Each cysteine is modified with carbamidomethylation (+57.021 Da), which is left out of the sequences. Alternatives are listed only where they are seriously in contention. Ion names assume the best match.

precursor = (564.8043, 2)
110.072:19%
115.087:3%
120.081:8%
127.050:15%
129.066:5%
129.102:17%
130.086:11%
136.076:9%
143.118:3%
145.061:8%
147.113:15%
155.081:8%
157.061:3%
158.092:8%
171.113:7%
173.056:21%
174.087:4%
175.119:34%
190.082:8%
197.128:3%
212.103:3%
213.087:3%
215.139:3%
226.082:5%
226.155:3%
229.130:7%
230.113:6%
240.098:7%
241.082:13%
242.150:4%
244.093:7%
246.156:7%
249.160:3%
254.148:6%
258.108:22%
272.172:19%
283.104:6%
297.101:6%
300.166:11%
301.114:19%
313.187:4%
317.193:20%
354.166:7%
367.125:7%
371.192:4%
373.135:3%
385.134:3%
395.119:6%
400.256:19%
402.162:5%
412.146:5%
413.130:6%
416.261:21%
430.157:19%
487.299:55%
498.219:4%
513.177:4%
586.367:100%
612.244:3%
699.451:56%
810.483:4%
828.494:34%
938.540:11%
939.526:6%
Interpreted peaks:
143.118: internal VA-CO
145.061: a2
158.092: y1-NH3
171.113: internal VA
173.056: b2
175.119: y1
229.130: y2-NH3
230.113: internal QE-CO
240.098: internal QE-H2O
242.150: internal AVA
244.093: internal DQ
246.156: y2
258.108: internal QE
283.104: b3-H2O
300.166: y3-NH3
301.114: b3
313.187: internal AVAA
317.193: y3
371.192: internal QEI
373.135: internal DQE
402.162: a4
412.146: b4-H2O
413.130: b4-NH3
416.261: y4
430.157: b4
487.299: y5
586.367: y6
699.451: y7
810.483: y8-H2O
828.494: y8
938.540: y9-H2O
939.526: y9-NH3
Peptide matches:
1) GDQEIVAVAAR (0.99)
PTMs: none
Monoisotopic mass: 1127.5935 Da
Intensity explained: 68%
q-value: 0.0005

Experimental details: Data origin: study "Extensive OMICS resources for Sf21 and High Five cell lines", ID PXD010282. Species in the dataset: Spodoptera frugiperda and Trichoplusia ni. Digestion was done with trypsin. Fragments with a clear isotope pattern were recalculated as singly charged ions.